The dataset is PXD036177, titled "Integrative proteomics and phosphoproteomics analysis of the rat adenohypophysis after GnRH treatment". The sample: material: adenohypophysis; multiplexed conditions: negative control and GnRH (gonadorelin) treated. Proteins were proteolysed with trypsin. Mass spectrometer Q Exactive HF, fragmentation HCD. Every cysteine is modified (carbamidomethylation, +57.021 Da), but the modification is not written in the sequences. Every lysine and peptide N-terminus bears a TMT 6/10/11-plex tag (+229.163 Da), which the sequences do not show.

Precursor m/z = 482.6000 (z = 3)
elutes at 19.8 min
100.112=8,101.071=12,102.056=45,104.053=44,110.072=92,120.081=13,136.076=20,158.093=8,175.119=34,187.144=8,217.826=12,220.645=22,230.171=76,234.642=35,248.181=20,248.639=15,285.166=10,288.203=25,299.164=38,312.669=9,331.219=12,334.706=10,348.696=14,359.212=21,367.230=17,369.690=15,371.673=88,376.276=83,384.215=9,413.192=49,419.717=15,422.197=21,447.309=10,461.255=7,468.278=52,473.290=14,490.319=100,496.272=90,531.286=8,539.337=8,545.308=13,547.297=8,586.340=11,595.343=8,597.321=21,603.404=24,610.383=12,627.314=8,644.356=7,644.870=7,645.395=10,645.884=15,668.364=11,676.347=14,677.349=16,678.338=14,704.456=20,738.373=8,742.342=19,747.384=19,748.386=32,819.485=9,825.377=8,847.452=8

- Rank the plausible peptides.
  EHMDTLNK
Probability: 99%
Competing matches: none in contention

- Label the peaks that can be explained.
  102.056 (immonium E) | 104.053 (immonium M) | 110.072 (immonium H) | 230.171 (whole tag) | 248.639 (b2++) | 331.219 (a1) | 359.212 (b1) | 371.673 (b4++) | 376.276 (y1) | 413.192 (b5-H2O++) | 422.197 (b5++) | 468.278 (a2) | 473.290 (y2-NH3) | 490.319 (y2) | 496.272 (b2) | 603.404 (y3) | 627.314 (b3) | 704.456 (y4) | 742.342 (b4) | 819.485 (y5) | 825.377 (b5-H2O)
Likely co-fragmented peptide: THEVAMQELR, charge 3, m/z 481.59; its peaks: 175.119 (y1) | 288.203 (y2) | 545.308 (y4) | 597.321 (b3) | 676.347 (y5) | 747.384 (y6)